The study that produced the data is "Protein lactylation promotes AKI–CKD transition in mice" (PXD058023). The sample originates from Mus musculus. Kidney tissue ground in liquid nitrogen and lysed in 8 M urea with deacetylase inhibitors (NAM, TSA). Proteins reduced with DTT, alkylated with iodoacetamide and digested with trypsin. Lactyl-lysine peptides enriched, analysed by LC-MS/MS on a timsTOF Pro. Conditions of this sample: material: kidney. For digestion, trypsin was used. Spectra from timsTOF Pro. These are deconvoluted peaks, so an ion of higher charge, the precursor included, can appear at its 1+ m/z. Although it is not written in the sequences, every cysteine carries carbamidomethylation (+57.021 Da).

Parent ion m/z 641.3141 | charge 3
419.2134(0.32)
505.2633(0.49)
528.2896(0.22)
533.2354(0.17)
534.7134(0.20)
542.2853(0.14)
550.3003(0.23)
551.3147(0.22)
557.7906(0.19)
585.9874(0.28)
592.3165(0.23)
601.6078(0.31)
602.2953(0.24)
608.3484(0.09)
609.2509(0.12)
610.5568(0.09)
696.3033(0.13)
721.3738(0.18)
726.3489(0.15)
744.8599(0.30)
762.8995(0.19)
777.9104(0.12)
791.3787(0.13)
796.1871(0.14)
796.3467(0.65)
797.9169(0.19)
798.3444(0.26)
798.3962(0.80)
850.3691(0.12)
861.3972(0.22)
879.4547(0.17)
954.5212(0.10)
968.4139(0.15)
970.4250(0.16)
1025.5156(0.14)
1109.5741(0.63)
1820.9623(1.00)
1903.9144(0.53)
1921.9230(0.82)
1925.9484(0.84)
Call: LVEAHGTFVTATCTVCR
Probability correct: 90%
Alternatives: none close
Modified residues: only the fixed ones | Calculated mass: 1920.9186 Da | Precursor error: +1.0 ppm | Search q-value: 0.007 | Taxon: Mus musculus
Peak assignments:
419.2134(0.32) <b8-18(2+)>
505.2633(0.49) <?>
528.2896(0.22) <b10(2+)>
533.2354(0.17) <?>
534.7134(0.20) <?>
542.2853(0.14) <?>
550.3003(0.23) <b5>
551.3147(0.22) <?>
557.7906(0.19) <?>
585.9874(0.28) <?>
592.3165(0.23) <?>
601.6078(0.31) <?>
602.2953(0.24) <?>
608.3484(0.09) <?>
609.2509(0.12) <?>
610.5568(0.09) <?>
696.3033(0.13) <?>
721.3738(0.18) <?>
726.3489(0.15) <?>
744.8599(0.30) <b14(2+)>
762.8995(0.19) <?>
777.9104(0.12) <?>
791.3787(0.13) <?>
796.1871(0.14) <?>
796.3467(0.65) <y6>
797.9169(0.19) <?>
798.3444(0.26) <?>
798.3962(0.80) <?>
850.3691(0.12) <y7-17>
861.3972(0.22) <?>
879.4547(0.17) <?>
954.5212(0.10) <b9>
968.4139(0.15) <y8>
970.4250(0.16) <?>
1025.5156(0.14) <?>
1109.5741(0.63) <?>
1820.9623(1.00) <?>
1903.9144(0.53) <?>
1921.9230(0.82) <precursor>
1925.9484(0.84) <?>